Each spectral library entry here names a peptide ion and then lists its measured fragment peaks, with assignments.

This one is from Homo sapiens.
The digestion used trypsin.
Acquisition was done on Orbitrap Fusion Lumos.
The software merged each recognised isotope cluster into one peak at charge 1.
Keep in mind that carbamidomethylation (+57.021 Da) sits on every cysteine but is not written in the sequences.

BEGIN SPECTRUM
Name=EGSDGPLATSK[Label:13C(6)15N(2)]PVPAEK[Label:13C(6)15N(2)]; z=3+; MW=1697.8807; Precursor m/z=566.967
• 110.0712|62
• 111.1993|30
• 112.1483|28
• 113.8703|34
• 114.4117|32
• 115.1619|42
• 115.3068|32
• 129.1024|137
• 129.9926|34
• 136.0755|60
• 137.1033|51
• 137.1165|298 <y1-H2O>
• 143.1178|96
• 152.0501|41
• 155.0817|70
• 155.1271|117 <y1>
• 157.0973|135
• 166.2734|42
• 169.0609|83 <b2-H2O>
• 173.3645|44
• 185.1261|45
• 191.5313|45
• 193.0978|42
• 197.1287|47
• 212.1026|87
• 219.0434|46
• 256.0929|76 <b3-H2O>
• 263.5547|44
• 266.1595|64 <y2-H2O>
• 275.1129|44
• 285.1345|71
• 292.1756|61
• 295.1880|507
• 350.9873|104
• 353.1087|74
• 355.2070|83 <y3>
• 371.1213|53 <b4-H2O>
• 428.1398|134 <b5-H2O>
• 452.2604|286 <y4>
• 454.2319|124
• 475.2684|63
• 479.1883|92
• 492.2512|159
• 493.7617|104
• 495.4687|55
• 499.0417|62
• 522.3069|253 <y10²⁺>
• 523.2947|91
• 531.0185|107
• 544.7433|161
• 549.0239|63
• 583.3433|132
• 592.2722|59
• 628.3618|49
• 648.3805|334 <y6>
• 661.3381|120
• 704.8921|58 <y14-NH3²⁺>
• 761.3065|62
• 763.8709|59
• 776.4727|59
• 802.3910|86
• 849.4605|178
• 917.4312|102
• 948.5231|179
• 962.4286|66
• 972.5720|351 <y9>
• 1028.5153|1000
• 1043.6093|138 <y10>
• 1049.7643|81
• 1133.6080|375
• 1166.5198|62
• 1253.7433|490 <y12>
• 1310.7664|987 <y13>
• 1425.7935|304 <y14>
END SPECTRUM
Confidence: 0.99